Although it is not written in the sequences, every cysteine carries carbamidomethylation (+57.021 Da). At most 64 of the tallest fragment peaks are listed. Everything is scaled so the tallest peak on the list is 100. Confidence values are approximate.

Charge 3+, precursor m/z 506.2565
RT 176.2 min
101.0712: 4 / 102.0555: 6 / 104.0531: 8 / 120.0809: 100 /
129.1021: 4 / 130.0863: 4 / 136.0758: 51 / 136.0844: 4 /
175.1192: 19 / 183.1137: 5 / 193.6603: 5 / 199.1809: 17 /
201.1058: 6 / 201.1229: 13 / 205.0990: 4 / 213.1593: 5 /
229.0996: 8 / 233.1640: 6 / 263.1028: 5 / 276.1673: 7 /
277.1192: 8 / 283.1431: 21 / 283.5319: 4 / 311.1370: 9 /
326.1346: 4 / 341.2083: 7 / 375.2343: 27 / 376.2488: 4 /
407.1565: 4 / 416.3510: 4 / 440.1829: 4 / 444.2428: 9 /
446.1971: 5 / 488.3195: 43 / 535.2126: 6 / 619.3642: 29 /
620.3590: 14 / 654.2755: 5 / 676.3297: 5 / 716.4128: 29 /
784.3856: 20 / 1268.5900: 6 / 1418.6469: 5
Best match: YFEVDFPMIVTR
How sure: very high
Modified residues: none; Cleavages seen: 9 of 11; Taxon: Homo sapiens; Neutral mass: 1515.748 Da; Stretches of unproven order: Y1-F2, V4-D5
Peak identities: 175.1192 y1, 276.1673 y2, 375.2343 y3, 488.3195 y4, 619.3642 y5, 716.4128 y6, 311.1370 b2, 440.1829 b3, 654.2755 b5, 283.1431 a2, 183.1137 int(VT-H2O), 201.1058 int(PM-CO), 201.1229 int(VT), 213.1593 int(IV), 229.0996 int(PM), 263.1028 int(DF), 277.1192 int(FE), 102.0555 imm. E, 104.0531 imm. M, 120.0809 imm. F, 136.0758 imm. Y

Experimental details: Sample: Homo sapiens. Sample conditions: material: prostate tissue, FFPE radical prostatectomy; extract: whole cell protein extract, FASP digest; method: super-SILAC spike-in, SAX fractionation, Q Exactive. Digestion of the proteins employed trypsin. For these spectra the fragmentation method was HCD.